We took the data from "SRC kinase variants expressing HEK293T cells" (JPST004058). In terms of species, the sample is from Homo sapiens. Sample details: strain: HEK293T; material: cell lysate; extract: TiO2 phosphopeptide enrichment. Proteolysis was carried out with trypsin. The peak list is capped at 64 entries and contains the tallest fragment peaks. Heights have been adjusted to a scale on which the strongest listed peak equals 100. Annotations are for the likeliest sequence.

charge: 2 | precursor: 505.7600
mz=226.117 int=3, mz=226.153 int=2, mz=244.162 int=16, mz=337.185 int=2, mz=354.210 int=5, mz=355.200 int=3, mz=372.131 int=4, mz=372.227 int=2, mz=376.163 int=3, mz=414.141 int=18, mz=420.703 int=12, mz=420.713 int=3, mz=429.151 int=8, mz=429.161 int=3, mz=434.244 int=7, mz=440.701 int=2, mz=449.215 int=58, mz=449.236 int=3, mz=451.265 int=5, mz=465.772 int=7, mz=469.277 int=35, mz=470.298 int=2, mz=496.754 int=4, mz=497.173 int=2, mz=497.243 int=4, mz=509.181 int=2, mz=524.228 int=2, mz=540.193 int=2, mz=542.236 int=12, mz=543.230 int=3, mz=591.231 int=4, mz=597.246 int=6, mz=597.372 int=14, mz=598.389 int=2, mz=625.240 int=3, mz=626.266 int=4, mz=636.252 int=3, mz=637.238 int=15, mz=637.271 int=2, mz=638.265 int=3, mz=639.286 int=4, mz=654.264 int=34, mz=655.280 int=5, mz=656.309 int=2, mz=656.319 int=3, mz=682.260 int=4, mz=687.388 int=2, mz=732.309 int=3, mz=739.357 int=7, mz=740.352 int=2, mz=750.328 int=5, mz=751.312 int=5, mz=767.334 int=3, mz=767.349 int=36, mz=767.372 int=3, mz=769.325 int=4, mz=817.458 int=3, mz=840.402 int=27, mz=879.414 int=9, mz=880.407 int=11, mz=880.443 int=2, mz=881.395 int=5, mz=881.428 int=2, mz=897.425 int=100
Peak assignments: internal PQ at 226.12, y2-H2O at 226.15, y2 at 244.16, y3-H2O at 354.21, y3-NH3 at 355.20, internal Y[Phospho]K at 372.13, y3 at 372.23, b3 at 414.14, y6++ at 420.70, internal GY[Phospho]K at 429.15, y7-NH3++ at 440.70, y7++ at 449.22, y4-H2O at 451.27, y4 at 469.28, p-H2O++ at 496.75, p-NH3++ at 497.24, b4-H2O at 524.23, b4 at 542.24, internal Y[Phospho]KPQ at 597.25, y5 at 597.37, b5 at 639.29, a6 at 739.36, b6-NH3 at 750.33, b6 at 767.35, y6 at 840.40, y7-NH3 at 880.41, y7 at 897.43
Peptide: IGY[Phospho]KPQPK
Estimated confidence: 99%
Modifications: phosphorylation on Y3; Theoretical neutral mass: 1009.4998 Da; Precursor error: +5.6 ppm; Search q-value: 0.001; From protein: Anaphase-promoting complex subunit CDC26 (CDC26, Q8NHZ8)